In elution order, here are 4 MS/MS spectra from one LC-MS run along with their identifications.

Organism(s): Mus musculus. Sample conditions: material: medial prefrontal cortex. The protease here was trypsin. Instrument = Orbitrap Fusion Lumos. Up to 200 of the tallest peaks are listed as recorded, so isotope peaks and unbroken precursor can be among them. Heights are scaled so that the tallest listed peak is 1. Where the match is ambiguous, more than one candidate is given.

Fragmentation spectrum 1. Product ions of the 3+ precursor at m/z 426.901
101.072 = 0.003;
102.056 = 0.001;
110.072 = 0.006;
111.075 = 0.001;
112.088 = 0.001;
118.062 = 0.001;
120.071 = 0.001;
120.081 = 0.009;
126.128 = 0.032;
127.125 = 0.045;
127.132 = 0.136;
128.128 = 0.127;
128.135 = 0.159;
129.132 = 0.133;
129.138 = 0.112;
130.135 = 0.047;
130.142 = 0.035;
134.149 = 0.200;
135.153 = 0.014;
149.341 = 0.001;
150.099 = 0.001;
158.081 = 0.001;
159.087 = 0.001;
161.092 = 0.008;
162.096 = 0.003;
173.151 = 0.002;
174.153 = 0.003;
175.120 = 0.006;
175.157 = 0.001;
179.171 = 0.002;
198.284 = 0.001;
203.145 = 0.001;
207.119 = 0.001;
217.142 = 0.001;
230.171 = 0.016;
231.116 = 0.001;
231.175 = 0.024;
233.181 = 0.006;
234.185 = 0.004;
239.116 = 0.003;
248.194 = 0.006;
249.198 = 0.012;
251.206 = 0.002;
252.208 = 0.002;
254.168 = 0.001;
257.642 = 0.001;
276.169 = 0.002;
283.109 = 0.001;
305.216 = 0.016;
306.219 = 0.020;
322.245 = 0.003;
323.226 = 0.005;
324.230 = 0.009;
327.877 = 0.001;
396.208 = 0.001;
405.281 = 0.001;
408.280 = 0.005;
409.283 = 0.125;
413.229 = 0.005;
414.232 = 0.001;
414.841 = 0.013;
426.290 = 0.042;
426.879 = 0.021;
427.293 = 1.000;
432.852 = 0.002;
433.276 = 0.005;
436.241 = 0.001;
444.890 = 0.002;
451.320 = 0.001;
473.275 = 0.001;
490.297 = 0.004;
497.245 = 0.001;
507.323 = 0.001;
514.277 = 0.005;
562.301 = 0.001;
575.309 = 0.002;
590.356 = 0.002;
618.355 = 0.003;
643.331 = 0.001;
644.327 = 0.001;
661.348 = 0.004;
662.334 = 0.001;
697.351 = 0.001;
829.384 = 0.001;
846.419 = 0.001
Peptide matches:
- (tmtpro)-QGQFTHTR - 0.99
Modifications: a TMTpro tag on the N-terminus
Bonds covered: 7 of 7
From protein: Ryanodine receptor 2 (Ryr2, E9Q401)
Residues: 3076-3083
Peak assignments: 101.07 immonium Q, 110.07 immonium H, 111.08 immonium H isotope, 112.09 immonium R-NH3, 120.08 immonium F, 126.13 reporter ion, 127.13 reporter ion, 127.13 reporter ion, 128.13 reporter ion, 128.14 reporter ion, 129.13 reporter ion, 129.14 reporter ion, 130.14 reporter ion, 130.14 reporter ion, 134.15 reporter ion, 135.15 reporter ion, 175.12 y1, 207.12 y3++, 257.64 y4++, 276.17 y2, 305.22 intact tag, 405.28 a1, 413.23 y3, 414.23 y3 isotope, 433.28 b1, 473.28 b2-NH3, 490.30 b2, 497.25 y4-NH3, 514.28 y4, 590.36 a3, 618.36 b3, 643.33 y5-H2O, 644.33 y5-NH3, 661.35 y5, 846.42 y7

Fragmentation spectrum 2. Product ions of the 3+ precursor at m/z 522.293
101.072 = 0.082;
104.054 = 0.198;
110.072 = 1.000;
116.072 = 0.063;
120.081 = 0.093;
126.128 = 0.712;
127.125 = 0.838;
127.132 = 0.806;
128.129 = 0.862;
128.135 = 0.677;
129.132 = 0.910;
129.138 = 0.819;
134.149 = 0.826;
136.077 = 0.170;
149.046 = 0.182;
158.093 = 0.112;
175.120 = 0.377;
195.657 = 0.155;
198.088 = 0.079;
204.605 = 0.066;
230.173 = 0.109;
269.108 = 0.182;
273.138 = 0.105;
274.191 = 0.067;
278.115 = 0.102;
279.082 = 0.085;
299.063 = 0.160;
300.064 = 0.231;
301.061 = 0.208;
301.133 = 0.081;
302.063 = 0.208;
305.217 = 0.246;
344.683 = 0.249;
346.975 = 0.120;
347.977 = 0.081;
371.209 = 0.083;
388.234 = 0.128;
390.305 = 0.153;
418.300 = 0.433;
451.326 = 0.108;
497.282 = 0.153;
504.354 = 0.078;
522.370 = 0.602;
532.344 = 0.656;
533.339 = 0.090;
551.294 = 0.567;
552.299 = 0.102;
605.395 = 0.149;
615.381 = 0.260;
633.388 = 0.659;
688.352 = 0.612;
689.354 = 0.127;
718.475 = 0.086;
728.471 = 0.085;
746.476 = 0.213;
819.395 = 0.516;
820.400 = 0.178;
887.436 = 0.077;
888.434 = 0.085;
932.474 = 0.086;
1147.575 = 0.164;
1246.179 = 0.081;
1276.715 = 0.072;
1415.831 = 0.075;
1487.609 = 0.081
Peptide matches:
- (tmtpro)-INTLMHYNVR - 0.99
Modifications: a TMTpro tag on the N-terminus
Bonds covered: 9 of 9
Peak assignments: 104.05 immonium M, 110.07 immonium H, 126.13 reporter ion, 127.13 reporter ion, 127.13 reporter ion, 128.13 reporter ion, 128.14 reporter ion, 129.13 reporter ion, 129.14 reporter ion, 134.15 reporter ion, 136.08 immonium Y, 158.09 y1-NH3, 175.12 y1, 269.11 MH internal, 273.14 HY-CO internal, 274.19 y2, 278.12 YN internal, 301.13 HY internal, 305.22 intact tag, 344.68 y5++, 371.21 y3-NH3, 388.23 y3, 390.31 a1, 418.30 b1, 504.35 a2, 532.34 b2, 551.29 y4, 552.30 y4 isotope, 605.40 a3, 615.38 b3-H2O, 633.39 b3, 688.35 y5, 689.35 y5 isotope, 728.47 b4-H2O, 746.48 b4, 819.40 y6, 820.40 y6 isotope, 932.47 y7, 1147.58 y9

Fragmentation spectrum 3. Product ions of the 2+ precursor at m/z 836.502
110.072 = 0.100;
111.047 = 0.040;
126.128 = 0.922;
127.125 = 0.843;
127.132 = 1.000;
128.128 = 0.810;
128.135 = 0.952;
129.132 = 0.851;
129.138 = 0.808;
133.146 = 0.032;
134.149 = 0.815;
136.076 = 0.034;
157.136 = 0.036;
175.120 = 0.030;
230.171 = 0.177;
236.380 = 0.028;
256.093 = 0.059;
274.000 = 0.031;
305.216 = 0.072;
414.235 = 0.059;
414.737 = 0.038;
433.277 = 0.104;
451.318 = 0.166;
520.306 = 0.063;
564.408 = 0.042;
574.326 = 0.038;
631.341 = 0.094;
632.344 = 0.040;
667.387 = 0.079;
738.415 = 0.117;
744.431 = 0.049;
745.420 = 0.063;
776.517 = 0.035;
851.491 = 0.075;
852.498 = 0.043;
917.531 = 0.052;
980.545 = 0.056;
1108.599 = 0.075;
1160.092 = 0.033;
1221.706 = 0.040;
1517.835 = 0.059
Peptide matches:
- (tmtpro)-QSFALEQLK(tmtpro) - 0.99
Modifications: a TMTpro tag on the N-terminus and a TMTpro tag on K9
Bonds covered: 8 of 8
From protein: Rho guanine nucleotide exchange factor 1 (Arhgef1, Q61210)
Residues: 518-526
Peak assignments: 126.13 reporter ion, 127.13 reporter ion, 127.13 reporter ion, 128.13 reporter ion, 128.14 reporter ion, 129.13 reporter ion, 129.14 reporter ion, 133.15 reporter ion, 134.15 reporter ion, 305.22 intact tag, 433.28 b1, 451.32 y1, 520.31 b2, 564.41 y2, 667.39 b3, 738.42 b4, 851.49 b5, 852.50 b5 isotope, 980.55 b6, 1108.60 b7, 1221.71 y8-H2O

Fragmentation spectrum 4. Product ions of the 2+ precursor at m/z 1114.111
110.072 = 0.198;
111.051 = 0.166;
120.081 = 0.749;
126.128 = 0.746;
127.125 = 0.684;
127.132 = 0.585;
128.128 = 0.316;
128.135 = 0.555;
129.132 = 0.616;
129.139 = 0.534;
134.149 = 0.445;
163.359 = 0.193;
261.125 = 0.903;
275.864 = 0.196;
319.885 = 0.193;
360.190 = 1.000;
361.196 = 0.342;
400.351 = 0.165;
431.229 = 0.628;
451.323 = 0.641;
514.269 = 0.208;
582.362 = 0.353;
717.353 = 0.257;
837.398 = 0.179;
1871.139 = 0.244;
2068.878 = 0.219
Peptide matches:
- (ac)-AFVATQGATVVDQTTLMK(tmtpro) - 0.90
Modifications: acetylation on the N-terminus and a TMTpro tag on K18
Bonds covered: 6 of 17
Peak assignments: 120.08 immonium F, 126.13 reporter ion, 127.13 reporter ion, 127.13 reporter ion, 128.13 reporter ion, 128.14 reporter ion, 129.13 reporter ion, 129.14 reporter ion, 134.15 reporter ion, 261.13 b2, 360.19 b3, 361.20 b3 isotope, 431.23 b4, 451.32 y1, 514.27 b5-H2O, 582.36 y2, 717.35 b7